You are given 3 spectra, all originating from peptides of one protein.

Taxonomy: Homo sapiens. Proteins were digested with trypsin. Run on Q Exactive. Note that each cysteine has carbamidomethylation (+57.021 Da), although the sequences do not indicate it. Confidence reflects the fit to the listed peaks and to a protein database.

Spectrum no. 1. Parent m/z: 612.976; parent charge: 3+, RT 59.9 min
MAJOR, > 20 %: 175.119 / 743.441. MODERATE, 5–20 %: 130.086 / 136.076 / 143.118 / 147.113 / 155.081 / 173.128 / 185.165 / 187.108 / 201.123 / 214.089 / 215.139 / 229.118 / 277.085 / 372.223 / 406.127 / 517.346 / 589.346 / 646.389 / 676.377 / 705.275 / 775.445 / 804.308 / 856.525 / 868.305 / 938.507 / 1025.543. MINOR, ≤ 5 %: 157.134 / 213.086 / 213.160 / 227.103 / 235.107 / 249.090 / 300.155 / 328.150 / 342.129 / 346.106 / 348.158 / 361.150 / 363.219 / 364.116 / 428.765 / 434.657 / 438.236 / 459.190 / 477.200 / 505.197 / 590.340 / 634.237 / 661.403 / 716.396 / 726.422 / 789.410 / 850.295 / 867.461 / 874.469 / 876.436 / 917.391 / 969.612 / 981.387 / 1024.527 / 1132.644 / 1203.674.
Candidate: M[+15.9949]EEVEAM[+31.9898]LLPETLKR (90%)
Ion assignments:
175.119 → y1
517.346 → y4
646.389 → y5
743.441 → y6
372.223 → y6++
856.525 → y7
428.765 → y7++
969.612 → y8
1132.644 → y9
1203.674 → y10
716.396 → y12++
277.085 → b2
406.127 → b3
505.197 → b4
634.237 → b5
705.275 → b6
868.305 → b7
981.387 → b8
363.219 → y6-H2O++
213.086 → b2-CH4SO
342.129 → b3-CH4SO
804.308 → b7-CH4SO
850.295 → b7-H2O
917.391 → b8-CH4SO
249.090 → a2
477.200 → a4
201.123 → internal-EV-CO
215.139 → internal-TL
227.103 → internal-PE
229.118 → internal-EV
300.155 → internal-VEA
328.150 → internal-PET
346.106 → internal-EAM[+31.9898]-H2O
348.158 → internal-AM[+31.9898]L
364.116 → internal-EAM[+31.9898]

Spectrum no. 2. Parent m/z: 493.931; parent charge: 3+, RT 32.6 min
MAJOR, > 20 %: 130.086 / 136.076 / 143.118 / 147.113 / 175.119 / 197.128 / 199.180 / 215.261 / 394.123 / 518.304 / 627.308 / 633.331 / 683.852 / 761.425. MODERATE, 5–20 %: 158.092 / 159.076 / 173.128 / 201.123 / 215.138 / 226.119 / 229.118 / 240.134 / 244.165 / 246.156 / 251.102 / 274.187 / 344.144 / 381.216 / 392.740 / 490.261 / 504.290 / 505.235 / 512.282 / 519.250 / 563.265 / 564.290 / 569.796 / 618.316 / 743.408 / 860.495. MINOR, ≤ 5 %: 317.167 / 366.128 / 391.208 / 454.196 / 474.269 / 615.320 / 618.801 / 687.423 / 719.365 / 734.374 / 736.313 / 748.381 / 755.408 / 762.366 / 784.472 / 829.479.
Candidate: LIN[+0.9840]DYVKN[+0.9840]GTRGK (99%)
Ion assignments:
147.113 → y1
518.304 → y5
633.331 → y6
317.167 → y6++
761.425 → y7
381.216 → y7++
860.495 → y8
512.282 → y9++
569.796 → y10++
627.308 → y11++
683.852 → y12++
719.365 → b6
130.086 → y1-NH3
615.320 → y6-H2O
743.408 → y7-H2O
618.801 → y11-NH3++
199.180 → a2
159.076 → internal-GT
201.123 → internal-IN[+0.9840]-CO
229.118 → internal-IN[+0.9840]
344.144 → internal-IN[+0.9840]D
394.123 → internal-N[+0.9840]DY
136.076 → Y immonium

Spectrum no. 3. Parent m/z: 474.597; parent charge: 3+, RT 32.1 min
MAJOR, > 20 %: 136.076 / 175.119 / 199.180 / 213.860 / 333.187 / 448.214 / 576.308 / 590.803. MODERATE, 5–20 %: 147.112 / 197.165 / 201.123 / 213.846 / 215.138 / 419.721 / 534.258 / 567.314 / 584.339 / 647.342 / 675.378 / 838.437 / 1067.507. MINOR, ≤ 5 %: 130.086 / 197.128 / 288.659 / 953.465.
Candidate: KLINDYVKN[+0.9840]GTR (99%)
Ion assignments:
175.119 → y1
333.187 → y3
448.214 → y4
576.308 → y5
288.659 → y5++
675.378 → y6
838.437 → y7
419.721 → y7++
953.465 → y8
1067.507 → y9
534.258 → y9++
590.803 → y10++
647.342 → y11++
584.339 → b5
567.314 → b5-NH3
136.076 → Y immonium

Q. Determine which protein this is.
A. Alpha-1-antichymotrypsin (SERPINA3, P01011).

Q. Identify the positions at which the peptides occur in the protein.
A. KLINDYVKNGTR (178-189), LINDYVKNGTRGK (179-191), MEEVEAMLLPETLKR (284-298).

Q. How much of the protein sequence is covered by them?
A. The peptides cover 29 of the 423 residues, i.e. 7%.